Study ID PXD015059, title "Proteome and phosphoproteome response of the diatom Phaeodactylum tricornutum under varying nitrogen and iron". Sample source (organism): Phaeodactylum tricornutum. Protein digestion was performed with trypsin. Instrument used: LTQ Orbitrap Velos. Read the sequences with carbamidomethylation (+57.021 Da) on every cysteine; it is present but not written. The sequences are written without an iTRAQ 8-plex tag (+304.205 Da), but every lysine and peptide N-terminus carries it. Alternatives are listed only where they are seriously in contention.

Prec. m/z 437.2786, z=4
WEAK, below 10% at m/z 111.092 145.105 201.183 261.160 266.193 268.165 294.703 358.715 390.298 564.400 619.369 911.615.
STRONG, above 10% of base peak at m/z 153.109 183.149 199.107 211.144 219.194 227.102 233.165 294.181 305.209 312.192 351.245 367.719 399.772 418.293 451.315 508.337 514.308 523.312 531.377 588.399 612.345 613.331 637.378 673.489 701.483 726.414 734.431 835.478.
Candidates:
- ILGLPITPEGK (confident, 99%)
PTMs: only the fixed ones
Elemental formula: C67[13C]14H140N18[15N]2O21
Calculated monoisotopic mass: 1745.0912 Da
Matched intensity: 77%
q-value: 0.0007
From protein: ADP,ATP carrier protein (PTTT1_LOCUS27470, A0A8J9S6X2)
Protein positions: 82-92
Protein's organism: Phaeodactylum tricornutum
Fragment assignments:
451.315: y1
508.337: y2
637.378: y3
734.431: y4
367.719: y4 2+
835.478: y5
523.312: y7 2+
418.293: b1
531.377: b2
588.399: b3
701.483: b4
911.615: b6
619.369: y3-H2O
358.715: y4-H2O 2+
514.308: y7-H2O 2+
390.298: a1
673.489: a4
183.149: LP-CO internal
199.107: TP internal
211.144: LP internal
227.102: PE internal
268.165: GLP internal
294.181: PIT-H2O internal
312.192: PIT internal
305.209: cleaved tag